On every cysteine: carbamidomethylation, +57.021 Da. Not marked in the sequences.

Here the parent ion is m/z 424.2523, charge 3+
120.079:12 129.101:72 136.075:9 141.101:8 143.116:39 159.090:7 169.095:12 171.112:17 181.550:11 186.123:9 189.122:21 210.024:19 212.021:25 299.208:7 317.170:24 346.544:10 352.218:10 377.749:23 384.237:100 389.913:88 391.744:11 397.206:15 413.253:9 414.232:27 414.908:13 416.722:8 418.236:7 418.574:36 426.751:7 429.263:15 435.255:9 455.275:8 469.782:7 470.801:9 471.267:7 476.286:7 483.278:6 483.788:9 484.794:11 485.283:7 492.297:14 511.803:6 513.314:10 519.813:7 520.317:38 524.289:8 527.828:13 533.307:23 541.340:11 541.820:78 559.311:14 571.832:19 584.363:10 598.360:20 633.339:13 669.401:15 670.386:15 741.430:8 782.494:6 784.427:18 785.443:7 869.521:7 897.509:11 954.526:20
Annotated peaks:
* 189.122 = y2 +LG
* 429.263 = y10^2
* 571.832 = y13^2 +GLD
* 186.123 = b2 +KG
* 299.208 = b3 +L
* 414.232 = b4 +D
* 670.386 = b7 +GAK
* 869.521 = b9 +KA
* 435.255 = b9^2
* 484.794 = b10^2 +V
* 513.314 = b11^2 +G
* 541.820 = b12^2 +G
* 598.360 = b13^2 +L
* 171.112 = y2-H2O
* 954.526 = y11-H2O
* 169.095 = b2-NH3
* 141.101 = b3-H2O^2
* 397.206 = b4-NH3
* 524.289 = b6-H2O
* 426.751 = b9-NH3^2
* 476.286 = b10-NH3^2
* 533.307 = b12-NH3^2
* 418.574 = parent-NH3^3
ID: KGLDGAKKAVGGLG (prob. 99%)
Modified residues: none
Chemical formula: C55H99N17O17
Calculated mass: 1269.7405 Da
Error: -4.3 ppm
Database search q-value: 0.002
Measured neutral mass: 1269.735 Da

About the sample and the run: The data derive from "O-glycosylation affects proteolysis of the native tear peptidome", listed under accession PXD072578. Organism: Homo sapiens. Experimental condition: material: tear fluid; extract: endogenous peptides (10 kDa filtrate). The peptides were not produced by a protease digestion step. Peptides were fragmented with HCD and the spectra were recorded on Orbitrap Eclipse.